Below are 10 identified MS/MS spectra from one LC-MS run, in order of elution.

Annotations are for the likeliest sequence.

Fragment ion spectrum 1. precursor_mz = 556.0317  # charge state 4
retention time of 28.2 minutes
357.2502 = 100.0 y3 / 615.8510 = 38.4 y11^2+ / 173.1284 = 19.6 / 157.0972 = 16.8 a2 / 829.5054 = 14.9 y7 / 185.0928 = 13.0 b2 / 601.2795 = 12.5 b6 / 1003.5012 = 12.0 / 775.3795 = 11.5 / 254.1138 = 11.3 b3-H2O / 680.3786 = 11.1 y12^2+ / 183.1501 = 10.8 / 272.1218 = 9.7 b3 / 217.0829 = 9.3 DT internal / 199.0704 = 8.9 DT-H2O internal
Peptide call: SPSIDTSSSESNSLHHVVPIK [90%]
PTMs: none
Theoretical neutral mass: 2220.1022 Da

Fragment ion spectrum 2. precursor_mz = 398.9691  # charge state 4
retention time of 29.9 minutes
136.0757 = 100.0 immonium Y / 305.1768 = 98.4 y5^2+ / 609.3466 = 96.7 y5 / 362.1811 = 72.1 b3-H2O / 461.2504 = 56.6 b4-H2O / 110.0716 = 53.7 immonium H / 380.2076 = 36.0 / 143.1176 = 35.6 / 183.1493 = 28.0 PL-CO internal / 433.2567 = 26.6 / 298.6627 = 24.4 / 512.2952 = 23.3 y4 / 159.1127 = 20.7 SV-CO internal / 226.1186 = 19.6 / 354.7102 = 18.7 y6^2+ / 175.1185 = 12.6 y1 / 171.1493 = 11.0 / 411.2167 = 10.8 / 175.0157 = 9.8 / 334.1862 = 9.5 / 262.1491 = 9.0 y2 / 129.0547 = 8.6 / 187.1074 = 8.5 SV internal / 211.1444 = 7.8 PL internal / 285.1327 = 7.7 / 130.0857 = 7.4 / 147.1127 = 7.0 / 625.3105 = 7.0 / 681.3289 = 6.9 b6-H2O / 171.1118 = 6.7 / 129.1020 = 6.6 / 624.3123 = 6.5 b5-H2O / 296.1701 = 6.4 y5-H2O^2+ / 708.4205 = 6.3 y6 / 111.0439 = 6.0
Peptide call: ELHVYGSVVPLHSR [90%]
PTMs: none
Theoretical neutral mass: 1591.8471 Da
Protein match: Elongator complex protein 3 (ELP3, Q02908)
Position in protein: 485-498
Protein's organism: Saccharomyces cerevisiae

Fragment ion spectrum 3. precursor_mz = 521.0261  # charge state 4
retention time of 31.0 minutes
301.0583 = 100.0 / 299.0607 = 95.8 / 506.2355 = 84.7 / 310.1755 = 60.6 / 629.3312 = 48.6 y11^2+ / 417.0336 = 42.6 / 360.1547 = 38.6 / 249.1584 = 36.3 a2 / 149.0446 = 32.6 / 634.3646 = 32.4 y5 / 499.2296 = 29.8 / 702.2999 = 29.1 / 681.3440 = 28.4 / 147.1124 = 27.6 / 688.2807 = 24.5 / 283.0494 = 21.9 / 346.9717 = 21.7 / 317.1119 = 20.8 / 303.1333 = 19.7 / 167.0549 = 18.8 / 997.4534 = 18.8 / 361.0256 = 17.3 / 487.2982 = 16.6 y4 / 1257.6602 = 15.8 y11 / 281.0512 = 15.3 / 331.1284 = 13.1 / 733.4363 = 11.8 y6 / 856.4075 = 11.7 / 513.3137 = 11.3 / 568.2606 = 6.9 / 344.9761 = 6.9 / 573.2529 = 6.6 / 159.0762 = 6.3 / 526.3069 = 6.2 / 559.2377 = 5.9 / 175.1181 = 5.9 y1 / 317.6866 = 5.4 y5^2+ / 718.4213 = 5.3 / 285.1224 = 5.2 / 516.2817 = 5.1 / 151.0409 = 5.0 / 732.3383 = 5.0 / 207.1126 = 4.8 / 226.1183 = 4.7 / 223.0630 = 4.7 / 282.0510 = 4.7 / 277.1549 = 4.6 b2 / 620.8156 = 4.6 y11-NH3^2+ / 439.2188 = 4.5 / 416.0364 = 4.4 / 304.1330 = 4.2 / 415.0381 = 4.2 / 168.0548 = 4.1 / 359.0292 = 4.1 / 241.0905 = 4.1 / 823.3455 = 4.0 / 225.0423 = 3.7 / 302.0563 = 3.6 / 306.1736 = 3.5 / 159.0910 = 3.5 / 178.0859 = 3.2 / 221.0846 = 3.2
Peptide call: LYSAFNKPPSNEVFSKPR [90%]
PTMs: none
Theoretical neutral mass: 2080.0742 Da
Protein match: Myosin-4 (MYO4, P32492)
Position in protein: 539-556
Protein's organism: Saccharomyces cerevisiae

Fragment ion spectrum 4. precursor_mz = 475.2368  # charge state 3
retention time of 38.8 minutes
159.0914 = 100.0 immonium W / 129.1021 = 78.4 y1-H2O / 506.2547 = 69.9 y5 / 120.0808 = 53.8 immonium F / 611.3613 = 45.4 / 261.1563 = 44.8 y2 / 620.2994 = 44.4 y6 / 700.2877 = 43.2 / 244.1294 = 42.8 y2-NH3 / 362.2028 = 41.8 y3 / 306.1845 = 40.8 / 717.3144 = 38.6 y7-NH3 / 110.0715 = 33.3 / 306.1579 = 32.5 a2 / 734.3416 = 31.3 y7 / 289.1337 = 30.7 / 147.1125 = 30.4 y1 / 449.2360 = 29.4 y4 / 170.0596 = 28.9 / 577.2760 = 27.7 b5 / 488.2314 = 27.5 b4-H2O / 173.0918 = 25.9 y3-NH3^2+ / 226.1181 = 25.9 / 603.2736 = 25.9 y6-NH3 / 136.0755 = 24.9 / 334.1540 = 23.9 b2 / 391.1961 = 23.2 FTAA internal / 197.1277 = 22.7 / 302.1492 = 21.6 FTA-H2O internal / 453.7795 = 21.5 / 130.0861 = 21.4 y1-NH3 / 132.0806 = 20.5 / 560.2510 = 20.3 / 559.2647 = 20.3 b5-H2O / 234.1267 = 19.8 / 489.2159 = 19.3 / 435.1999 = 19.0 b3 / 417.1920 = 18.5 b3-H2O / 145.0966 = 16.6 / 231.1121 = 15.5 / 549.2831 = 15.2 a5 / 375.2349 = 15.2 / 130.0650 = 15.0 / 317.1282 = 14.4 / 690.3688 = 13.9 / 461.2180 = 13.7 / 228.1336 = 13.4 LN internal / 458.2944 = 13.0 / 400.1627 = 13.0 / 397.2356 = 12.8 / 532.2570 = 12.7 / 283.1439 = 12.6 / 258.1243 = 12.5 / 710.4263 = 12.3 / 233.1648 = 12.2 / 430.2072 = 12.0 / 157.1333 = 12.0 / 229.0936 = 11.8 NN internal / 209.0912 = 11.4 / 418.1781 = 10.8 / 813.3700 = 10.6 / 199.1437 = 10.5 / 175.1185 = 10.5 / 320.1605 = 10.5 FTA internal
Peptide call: WFTAALNNGSTNK [99%]
PTMs: none
Theoretical neutral mass: 1422.6892 Da
Protein match: N-terminal acetyltransferase A complex subunit NAT1 (NAT1, P12945)
Position in protein: 113-125
Protein's organism: Saccharomyces cerevisiae

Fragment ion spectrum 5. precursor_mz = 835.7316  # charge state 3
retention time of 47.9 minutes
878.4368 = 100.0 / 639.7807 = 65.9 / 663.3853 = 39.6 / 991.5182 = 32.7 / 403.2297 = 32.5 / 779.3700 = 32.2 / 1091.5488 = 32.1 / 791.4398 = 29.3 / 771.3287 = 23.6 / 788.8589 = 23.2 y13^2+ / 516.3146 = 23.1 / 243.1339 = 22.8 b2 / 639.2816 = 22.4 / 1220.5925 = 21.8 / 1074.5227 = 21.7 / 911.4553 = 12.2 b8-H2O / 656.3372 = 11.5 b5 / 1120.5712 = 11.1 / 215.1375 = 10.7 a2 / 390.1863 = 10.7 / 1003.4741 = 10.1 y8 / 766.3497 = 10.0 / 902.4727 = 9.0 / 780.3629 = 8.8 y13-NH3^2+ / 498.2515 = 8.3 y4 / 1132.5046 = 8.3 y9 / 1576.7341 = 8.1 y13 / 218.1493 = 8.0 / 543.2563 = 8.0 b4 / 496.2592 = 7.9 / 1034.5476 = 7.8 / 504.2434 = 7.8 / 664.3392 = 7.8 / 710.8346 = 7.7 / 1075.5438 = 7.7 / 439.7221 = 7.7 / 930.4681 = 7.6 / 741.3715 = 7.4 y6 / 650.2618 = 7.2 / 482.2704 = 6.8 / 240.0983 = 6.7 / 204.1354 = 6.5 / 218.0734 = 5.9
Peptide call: EIYHITTAPAEFEDFKDYSTK [90%]
PTMs: none
Theoretical neutral mass: 2504.1747 Da
Protein match: Protein PSP2 (PSP2, P50109)
Position in protein: 194-214
Protein's organism: Saccharomyces cerevisiae

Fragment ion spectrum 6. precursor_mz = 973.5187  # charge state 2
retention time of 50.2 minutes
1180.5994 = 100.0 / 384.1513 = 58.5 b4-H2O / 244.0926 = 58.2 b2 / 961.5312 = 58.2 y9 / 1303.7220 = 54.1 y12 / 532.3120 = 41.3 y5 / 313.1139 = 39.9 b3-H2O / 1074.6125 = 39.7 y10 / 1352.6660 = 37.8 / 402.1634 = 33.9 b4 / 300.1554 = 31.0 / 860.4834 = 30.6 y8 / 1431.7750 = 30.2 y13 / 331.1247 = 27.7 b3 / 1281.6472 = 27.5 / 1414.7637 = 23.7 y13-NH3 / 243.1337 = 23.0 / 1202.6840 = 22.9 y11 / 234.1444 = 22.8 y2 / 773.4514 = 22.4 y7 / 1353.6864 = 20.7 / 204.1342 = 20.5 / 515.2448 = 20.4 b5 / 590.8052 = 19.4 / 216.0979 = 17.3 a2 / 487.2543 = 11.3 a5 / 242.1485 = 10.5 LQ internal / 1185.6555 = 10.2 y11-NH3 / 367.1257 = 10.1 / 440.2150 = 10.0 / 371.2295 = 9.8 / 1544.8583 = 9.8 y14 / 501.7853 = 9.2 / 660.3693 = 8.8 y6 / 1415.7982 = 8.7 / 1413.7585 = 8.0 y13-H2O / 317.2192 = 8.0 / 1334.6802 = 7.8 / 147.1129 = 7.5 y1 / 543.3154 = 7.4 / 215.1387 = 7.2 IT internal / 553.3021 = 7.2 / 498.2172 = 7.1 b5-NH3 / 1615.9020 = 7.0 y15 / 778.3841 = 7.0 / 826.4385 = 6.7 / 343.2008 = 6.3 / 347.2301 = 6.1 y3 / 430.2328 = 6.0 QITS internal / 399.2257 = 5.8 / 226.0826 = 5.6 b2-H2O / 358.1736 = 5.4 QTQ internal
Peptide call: NESALQTQITSLQGQISK [90%]
PTMs: none
Theoretical neutral mass: 1945.0116 Da
Protein match: Styryl dye vacuolar localization protein 3 (SVL3, Q03088)
Position in protein: 368-385
Protein's organism: Saccharomyces cerevisiae

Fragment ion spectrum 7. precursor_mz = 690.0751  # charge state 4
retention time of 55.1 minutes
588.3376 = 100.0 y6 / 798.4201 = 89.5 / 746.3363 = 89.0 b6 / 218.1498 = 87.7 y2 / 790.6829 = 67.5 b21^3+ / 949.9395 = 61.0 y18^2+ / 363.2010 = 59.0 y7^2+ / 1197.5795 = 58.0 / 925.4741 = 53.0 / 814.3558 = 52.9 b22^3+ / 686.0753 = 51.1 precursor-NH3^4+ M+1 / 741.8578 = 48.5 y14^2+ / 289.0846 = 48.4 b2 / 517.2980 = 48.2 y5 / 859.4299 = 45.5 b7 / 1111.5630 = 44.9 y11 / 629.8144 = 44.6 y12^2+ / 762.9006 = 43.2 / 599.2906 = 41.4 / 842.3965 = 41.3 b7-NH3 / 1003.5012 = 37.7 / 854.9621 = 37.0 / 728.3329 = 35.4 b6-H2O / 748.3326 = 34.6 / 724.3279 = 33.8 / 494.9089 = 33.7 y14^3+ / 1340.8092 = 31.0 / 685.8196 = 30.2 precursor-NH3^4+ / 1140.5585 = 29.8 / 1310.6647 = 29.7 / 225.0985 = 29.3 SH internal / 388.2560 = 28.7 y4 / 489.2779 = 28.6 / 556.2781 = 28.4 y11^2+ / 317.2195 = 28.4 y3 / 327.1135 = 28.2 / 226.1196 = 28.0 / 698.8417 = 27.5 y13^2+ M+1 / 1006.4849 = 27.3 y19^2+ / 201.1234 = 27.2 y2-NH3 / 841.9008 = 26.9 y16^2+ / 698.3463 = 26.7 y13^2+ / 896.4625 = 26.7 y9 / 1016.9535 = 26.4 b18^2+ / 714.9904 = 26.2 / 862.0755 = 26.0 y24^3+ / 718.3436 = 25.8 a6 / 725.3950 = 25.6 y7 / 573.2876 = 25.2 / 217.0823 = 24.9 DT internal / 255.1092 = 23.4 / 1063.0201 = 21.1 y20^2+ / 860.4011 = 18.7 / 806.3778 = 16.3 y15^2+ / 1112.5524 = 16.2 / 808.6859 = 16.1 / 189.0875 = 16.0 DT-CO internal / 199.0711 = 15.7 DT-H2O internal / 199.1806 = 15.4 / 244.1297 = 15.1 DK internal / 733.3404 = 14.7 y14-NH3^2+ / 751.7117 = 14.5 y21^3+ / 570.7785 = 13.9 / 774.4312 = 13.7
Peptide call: [+42.0106]-MDTDKLISEAESHFSQGNHAEAVAK [99%]
PTMs: acetylation on the N-terminus
Theoretical neutral mass: 2756.2712 Da
Protein match: [PIN+] prion protein RNQ1 (RNQ1, P25367)
Position in protein: 1-25
Protein's organism: Saccharomyces cerevisiae

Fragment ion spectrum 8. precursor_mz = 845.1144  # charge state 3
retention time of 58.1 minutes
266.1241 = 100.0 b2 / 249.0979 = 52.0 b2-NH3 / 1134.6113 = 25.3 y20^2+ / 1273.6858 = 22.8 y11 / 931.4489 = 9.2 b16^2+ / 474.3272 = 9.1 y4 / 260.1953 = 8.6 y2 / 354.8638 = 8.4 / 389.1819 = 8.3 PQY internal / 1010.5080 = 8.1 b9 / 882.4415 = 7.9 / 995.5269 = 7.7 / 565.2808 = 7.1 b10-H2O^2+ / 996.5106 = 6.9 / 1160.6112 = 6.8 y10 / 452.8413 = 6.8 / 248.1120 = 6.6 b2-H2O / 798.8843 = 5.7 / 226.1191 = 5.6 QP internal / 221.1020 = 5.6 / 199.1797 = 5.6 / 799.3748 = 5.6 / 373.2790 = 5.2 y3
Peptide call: HQPQYVGLSHILEDEDVVTILK [90%]
PTMs: none
Theoretical neutral mass: 2532.3224 Da
Protein match: Ribosome-interacting GTPase 1 (RBG1, P39729)
Position in protein: 347-368
Protein's organism: Saccharomyces cerevisiae

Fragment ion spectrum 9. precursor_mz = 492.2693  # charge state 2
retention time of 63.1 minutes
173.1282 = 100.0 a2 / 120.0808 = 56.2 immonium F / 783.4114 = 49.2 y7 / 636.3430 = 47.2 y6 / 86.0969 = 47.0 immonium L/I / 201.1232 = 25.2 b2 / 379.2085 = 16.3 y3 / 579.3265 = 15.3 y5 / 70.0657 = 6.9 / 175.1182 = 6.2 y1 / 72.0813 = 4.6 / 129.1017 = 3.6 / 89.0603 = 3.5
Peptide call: SLFGSLFGR [99%]
PTMs: none
Theoretical neutral mass: 982.5236 Da
Protein match: HMG2-induced ER-remodeling protein 1 (HER1, Q12276)
Position in protein: 169-177
Protein's organism: Saccharomyces cerevisiae

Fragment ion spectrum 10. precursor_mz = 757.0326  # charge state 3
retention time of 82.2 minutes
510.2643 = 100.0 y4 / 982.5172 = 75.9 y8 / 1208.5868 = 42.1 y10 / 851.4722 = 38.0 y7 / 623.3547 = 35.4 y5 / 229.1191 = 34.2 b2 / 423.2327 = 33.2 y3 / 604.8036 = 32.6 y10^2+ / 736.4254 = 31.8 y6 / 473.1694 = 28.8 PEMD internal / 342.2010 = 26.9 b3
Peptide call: IDIASFANDNPEMDLLSTFR [90%]
PTMs: none
Theoretical neutral mass: 2268.0732 Da
Protein match: E3 ubiquitin-protein ligase PEP5 (PEP5, P12868)
Position in protein: 771-790
Protein's organism: Saccharomyces cerevisiae

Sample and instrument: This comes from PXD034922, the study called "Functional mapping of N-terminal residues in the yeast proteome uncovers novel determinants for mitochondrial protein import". The sample under study is from Saccharomyces cerevisiae. Sample details: strain: BY4741; material: cells; genotype: ARD1-protein A tagged; treatment: bait Ard1p (NatA); extract: IgG affinity purification of translating ribosomes (sel-TRAP). Protease: trypsin. The instrument in this experiment was Q Exactive; ions were fragmented by HCD.